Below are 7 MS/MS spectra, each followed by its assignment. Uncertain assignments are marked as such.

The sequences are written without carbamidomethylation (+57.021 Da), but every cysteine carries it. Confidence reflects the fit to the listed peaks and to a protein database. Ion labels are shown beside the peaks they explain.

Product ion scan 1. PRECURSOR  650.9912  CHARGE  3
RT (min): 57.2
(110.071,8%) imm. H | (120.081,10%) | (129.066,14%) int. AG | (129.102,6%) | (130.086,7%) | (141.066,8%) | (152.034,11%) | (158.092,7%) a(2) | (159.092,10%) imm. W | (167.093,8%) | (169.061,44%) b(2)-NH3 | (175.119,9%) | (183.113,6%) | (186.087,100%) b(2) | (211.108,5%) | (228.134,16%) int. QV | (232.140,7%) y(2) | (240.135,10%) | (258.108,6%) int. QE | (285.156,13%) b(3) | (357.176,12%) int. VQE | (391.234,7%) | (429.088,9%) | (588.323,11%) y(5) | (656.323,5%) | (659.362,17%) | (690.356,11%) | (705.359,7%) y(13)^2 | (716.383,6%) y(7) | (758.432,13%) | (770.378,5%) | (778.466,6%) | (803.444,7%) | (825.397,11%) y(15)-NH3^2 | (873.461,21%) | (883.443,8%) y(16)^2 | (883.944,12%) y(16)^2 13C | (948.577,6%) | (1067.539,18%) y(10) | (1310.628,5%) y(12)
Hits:
#1 GQVQEVGWHDVAGWLGRG (high, 90%)
Mods: none
Chemical formula: C87H127N27O25
Calculated monoisotopic mass: 1949.9496 Da
Intensity explained: 62%

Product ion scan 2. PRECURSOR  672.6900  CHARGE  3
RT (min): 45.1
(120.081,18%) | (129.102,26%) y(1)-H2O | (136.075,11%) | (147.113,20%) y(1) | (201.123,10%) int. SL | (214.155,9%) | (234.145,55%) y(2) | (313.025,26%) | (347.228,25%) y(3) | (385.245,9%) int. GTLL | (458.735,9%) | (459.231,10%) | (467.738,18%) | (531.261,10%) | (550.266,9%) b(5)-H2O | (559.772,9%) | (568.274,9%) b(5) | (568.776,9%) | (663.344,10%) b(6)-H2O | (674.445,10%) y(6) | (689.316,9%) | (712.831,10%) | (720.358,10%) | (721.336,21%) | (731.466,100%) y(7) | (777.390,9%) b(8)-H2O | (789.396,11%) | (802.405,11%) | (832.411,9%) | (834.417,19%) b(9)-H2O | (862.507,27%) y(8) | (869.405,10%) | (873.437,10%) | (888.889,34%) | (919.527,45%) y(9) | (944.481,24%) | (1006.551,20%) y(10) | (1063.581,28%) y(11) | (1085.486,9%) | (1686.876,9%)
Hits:
#1 Q[+0.9840]LTHSLGGGTGSGMGTLLLSK (low, 40%)
#2 Q[+0.9840]LTHSLGGGTGSGMGTLLISK (low, 40%)
#3 QLTHSLGGGTGSGMGTLLLSK isolated at M+1 (very low, 20%)

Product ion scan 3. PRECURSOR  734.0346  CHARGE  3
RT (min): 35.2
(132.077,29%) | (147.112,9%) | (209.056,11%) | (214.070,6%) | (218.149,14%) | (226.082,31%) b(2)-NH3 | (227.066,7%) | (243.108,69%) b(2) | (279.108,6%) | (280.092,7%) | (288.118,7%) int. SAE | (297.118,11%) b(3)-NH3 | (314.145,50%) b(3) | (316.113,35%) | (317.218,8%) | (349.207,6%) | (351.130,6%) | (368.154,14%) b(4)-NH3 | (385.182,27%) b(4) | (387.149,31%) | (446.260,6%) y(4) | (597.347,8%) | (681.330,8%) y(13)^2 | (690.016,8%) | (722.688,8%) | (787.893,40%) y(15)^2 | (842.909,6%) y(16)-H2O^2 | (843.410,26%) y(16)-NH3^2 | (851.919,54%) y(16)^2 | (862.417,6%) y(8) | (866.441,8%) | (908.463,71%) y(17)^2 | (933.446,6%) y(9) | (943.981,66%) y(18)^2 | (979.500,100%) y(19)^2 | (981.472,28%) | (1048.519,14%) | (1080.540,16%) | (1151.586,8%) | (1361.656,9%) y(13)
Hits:
#1 NQAAIQGRPPYAASAEEVAKE (high, 90%)
Mods: none
Chemical formula: C94H150N28O33
Calculated monoisotopic mass: 2199.0920 Da
Intensity explained: 69%

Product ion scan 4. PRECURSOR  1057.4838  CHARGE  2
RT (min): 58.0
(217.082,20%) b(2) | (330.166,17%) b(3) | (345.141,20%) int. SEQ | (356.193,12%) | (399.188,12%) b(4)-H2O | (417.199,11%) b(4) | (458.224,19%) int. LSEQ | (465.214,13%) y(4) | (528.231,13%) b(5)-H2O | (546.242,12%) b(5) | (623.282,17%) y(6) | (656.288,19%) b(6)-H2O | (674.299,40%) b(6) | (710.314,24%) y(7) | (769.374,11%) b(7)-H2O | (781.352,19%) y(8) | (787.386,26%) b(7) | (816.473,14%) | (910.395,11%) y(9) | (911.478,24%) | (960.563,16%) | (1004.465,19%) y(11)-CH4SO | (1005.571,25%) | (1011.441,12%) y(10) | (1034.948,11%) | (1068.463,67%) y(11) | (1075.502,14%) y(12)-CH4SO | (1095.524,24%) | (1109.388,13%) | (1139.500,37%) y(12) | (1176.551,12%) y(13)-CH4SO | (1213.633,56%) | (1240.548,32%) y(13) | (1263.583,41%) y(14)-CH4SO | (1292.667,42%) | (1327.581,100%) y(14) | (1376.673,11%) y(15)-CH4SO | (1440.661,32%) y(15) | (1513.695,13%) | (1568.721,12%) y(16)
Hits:
#1 TDLSEQISTAGTEASGTGNM[+15.9949]K (very high, 99%)
Mods: oxidation on M20
Chemical formula: C83H140N24O38S
Calculated monoisotopic mass: 2112.9481 Da
Intensity explained: 74%

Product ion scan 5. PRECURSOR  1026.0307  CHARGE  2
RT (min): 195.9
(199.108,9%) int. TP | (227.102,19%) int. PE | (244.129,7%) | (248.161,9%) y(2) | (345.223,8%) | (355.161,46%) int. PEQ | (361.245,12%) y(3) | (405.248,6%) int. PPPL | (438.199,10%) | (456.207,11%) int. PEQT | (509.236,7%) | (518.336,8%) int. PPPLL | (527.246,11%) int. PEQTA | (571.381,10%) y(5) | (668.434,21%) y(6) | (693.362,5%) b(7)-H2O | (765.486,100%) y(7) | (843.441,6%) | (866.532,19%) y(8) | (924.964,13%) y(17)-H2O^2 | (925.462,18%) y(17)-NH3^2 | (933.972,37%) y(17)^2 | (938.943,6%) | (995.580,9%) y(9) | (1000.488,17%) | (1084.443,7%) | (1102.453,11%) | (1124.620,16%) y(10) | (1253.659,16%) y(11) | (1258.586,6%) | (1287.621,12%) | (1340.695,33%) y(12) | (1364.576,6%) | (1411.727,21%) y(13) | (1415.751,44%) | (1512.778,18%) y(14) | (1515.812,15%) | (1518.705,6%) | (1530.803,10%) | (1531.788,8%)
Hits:
#1 ALPEQTASEEETPPPLLTK (very high, 99%)
Mods: none
Chemical formula: C90H147N21O33
Calculated monoisotopic mass: 2050.0470 Da
Intensity explained: 72%

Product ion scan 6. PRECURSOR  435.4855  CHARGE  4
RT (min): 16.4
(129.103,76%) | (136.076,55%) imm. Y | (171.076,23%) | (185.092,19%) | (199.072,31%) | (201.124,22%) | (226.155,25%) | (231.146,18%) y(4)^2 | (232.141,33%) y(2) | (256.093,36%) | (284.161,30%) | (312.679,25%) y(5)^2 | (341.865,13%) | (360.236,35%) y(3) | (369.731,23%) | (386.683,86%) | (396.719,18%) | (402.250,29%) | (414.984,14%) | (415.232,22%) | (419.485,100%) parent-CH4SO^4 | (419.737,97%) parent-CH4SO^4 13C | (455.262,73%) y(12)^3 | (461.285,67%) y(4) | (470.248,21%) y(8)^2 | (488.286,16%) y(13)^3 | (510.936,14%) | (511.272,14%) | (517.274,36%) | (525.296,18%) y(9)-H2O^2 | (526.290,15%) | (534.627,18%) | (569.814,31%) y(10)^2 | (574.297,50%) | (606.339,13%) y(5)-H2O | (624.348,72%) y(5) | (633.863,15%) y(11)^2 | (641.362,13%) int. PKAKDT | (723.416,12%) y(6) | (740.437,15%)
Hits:
#1 M[+15.9949]EVPKAKDTVYTKGR (very high, 99%)
Mods: oxidation on M1
Chemical formula: C75H127N21O24S
Calculated monoisotopic mass: 1737.9084 Da
Intensity explained: 53%

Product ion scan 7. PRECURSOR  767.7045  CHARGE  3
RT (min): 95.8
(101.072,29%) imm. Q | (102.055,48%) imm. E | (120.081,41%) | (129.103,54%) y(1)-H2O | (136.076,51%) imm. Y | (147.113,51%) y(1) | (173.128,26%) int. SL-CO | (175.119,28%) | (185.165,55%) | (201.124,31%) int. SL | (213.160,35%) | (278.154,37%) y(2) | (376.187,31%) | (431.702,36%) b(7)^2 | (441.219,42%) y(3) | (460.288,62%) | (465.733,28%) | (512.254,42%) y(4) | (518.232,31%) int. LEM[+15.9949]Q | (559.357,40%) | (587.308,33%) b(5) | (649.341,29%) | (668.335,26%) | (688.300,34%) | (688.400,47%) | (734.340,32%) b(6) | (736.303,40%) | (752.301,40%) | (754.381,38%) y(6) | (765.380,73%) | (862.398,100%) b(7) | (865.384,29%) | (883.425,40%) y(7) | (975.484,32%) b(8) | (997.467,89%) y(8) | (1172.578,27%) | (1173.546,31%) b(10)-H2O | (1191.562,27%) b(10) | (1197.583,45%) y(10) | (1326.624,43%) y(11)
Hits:
#1 KTDLEM[+15.9949]QIESLNEELAYMK (very high, 99%)
Mods: oxidation on M6
Chemical formula: C98H161N23O36S2
Calculated monoisotopic mass: 2300.0916 Da
Intensity explained: 60%

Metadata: The sample analysed here came from Homo sapiens. The experiment used HCD for fragmentation.